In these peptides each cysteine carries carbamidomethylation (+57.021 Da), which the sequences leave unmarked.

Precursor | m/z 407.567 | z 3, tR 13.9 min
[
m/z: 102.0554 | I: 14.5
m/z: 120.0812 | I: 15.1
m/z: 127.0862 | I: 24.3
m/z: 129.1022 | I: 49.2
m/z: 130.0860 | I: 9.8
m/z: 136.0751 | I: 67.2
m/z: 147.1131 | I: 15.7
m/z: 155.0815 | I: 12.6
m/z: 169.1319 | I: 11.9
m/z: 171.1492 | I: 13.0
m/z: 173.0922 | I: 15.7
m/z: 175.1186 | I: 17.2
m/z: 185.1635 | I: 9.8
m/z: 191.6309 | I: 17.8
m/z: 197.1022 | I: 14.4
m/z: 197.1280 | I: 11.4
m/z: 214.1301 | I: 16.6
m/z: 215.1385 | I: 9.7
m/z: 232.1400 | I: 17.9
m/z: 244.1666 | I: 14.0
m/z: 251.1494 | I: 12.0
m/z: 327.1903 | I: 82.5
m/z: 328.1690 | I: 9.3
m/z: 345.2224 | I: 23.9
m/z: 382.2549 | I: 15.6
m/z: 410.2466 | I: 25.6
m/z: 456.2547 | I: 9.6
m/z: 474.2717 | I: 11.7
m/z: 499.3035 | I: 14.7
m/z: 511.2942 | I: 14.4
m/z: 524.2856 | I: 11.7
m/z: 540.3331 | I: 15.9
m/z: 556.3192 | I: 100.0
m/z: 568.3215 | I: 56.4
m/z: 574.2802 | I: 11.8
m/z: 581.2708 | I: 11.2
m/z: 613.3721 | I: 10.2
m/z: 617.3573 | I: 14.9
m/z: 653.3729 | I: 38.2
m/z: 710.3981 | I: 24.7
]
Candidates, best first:
1. GRPVTGPGNRPL | almost certain, 99%
Monoisotopic mass: 1219.6786 Da; Taxon: Bacillus subtilis
Peak identities:
internal GP-CO 127.0862
internal GP 155.0815
internal PV-CO 169.1319
b2-NH3 197.1022
internal PV 197.1280
b2 214.1301
y6 2+ 327.1903
a4 382.2549
b4 410.2466
y4 499.3035
b5 511.2942
y5 556.3192
b6 568.3215
y6 653.3729
y7 710.3981

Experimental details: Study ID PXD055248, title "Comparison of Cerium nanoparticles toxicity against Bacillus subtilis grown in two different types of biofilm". Sample organism: Bacillus subtilis. Sample details: strain: NCIB3610. Digestion: trypsin. MS/MS acquired on Q Exactive.